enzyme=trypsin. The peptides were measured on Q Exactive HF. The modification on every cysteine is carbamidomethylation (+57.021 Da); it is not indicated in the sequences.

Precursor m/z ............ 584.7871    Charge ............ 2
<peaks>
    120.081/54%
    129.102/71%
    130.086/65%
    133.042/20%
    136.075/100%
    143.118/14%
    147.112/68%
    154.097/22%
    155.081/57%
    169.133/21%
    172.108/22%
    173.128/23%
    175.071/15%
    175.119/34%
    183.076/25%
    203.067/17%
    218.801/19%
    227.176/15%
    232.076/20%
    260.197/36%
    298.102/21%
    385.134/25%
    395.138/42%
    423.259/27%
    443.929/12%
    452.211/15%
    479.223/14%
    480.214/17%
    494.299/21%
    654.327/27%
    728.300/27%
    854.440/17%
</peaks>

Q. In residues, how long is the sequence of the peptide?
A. 10 residues in total.

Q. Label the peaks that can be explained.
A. {"147.11": "y1 +K", "260.20": "y2 +L", "423.26": "y3 +Y", "494.30": "y4 +A", "654.33": "y5 +C", "854.44": "y7 +SL", "129.10": "y1-H2O", "130.09": "y1-NH3", "183.08": "b2-NH3", "298.10": "b3-NH3", "385.13": "b4-NH3", "728.30": "b7-H2O", "172.11": "a2", "175.07": "int. DS-CO", "203.07": "int. DS", "232.08": "int. CA", "395.14": "int. CAY", "133.04": "imm(C(cam))", "136.08": "imm(Y)"}

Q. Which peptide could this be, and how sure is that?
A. QADSLCAYLK
Conf.: firm

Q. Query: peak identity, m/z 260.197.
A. The ion y2 accounts for m/z 260.197: the last 2 residues (LK), charge 1+.

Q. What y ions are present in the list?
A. y1, y2, y3, y4, y5 and y7.

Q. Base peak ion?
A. m/z 136.075 is assigned as imm(Y), that is, the immonium ion of tyrosine.

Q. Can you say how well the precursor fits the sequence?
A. m/z calculated: 584.7870. Resulting error: +0.2 ppm.